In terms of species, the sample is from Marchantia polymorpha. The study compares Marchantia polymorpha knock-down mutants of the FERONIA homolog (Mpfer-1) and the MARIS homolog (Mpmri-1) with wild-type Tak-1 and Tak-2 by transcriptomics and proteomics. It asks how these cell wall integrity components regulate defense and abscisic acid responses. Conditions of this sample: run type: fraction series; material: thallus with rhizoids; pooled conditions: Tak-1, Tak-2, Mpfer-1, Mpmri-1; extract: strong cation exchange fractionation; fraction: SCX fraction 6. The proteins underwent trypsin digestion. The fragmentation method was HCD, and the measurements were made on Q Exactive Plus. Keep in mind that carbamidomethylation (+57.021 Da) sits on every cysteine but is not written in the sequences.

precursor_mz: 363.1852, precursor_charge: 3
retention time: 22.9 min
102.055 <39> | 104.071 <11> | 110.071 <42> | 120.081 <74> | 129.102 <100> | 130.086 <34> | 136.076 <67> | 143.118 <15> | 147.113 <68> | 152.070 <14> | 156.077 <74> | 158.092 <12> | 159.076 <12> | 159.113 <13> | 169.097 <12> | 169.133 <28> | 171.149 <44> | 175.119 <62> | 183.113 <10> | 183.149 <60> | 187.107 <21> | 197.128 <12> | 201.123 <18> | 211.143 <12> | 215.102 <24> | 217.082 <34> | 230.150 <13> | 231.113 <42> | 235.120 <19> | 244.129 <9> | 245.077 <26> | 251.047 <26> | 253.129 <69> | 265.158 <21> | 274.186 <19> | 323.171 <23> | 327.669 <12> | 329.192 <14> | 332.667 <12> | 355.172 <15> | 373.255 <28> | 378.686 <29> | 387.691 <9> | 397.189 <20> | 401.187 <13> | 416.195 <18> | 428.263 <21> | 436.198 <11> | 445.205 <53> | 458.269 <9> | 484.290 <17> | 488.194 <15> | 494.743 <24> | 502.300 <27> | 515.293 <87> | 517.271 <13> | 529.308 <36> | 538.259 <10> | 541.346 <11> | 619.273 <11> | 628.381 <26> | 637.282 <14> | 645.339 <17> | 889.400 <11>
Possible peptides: {"VVDETKYPH": 0.99}
Formula: C49H74N12O16 | Calculated mass: 1086.5346 Da | Precursor mass error: -0.7 ppm | Bond coverage: 7 of 8 | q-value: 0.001 | Cleavage: one end was not made by the enzyme | Order taken from the database: T5-K6
Annotation:
102.055 <39> "E immonium" | 104.071 <11> "?" | 110.071 <42> "H immonium" | 120.081 <74> "?" | 129.102 <100> "?" | 130.086 <34> "?" | 136.076 <67> "Y immonium" | 143.118 <15> "?" | 147.113 <68> "?" | 152.070 <14> "?" | 156.077 <74> "y1" | 158.092 <12> "?" | 159.076 <12> "?" | 159.113 <13> "?" | 169.097 <12> "?" | 169.133 <28> "?" | 171.149 <44> "a2" | 175.119 <62> "?" | 183.113 <10> "?" | 183.149 <60> "?" | 187.107 <21> "?" | 197.128 <12> "?" | 201.123 <18> "?" | 211.143 <12> "?" | 215.102 <24> "?" | 217.082 <34> "?" | 230.150 <13> "?" | 231.113 <42> "?" | 235.120 <19> "y2-H2O" | 244.129 <9> "?" | 245.077 <26> "?" | 251.047 <26> "?" | 253.129 <69> "y2" | 265.158 <21> "?" | 274.186 <19> "?" | 323.171 <23> "y5++" | 327.669 <12> "?" | 329.192 <14> "?" | 332.667 <12> "?" | 355.172 <15> "?" | 373.255 <28> "?" | 378.686 <29> "y6-H2O++" | 387.691 <9> "y6++" | 397.189 <20> "?" | 401.187 <13> "?" | 416.195 <18> "y3" | 428.263 <21> "?" | 436.198 <11> "y7-H2O++" | 445.205 <53> "y7++" | 458.269 <9> "?" | 484.290 <17> "?" | 488.194 <15> "?" | 494.743 <24> "y8++" | 502.300 <27> "?" | 515.293 <87> "?" | 517.271 <13> "?" | 529.308 <36> "?" | 538.259 <10> "?" | 541.346 <11> "?" | 619.273 <11> "?" | 628.381 <26> "?" | 637.282 <14> "?" | 645.339 <17> "y5" | 889.400 <11> "y7"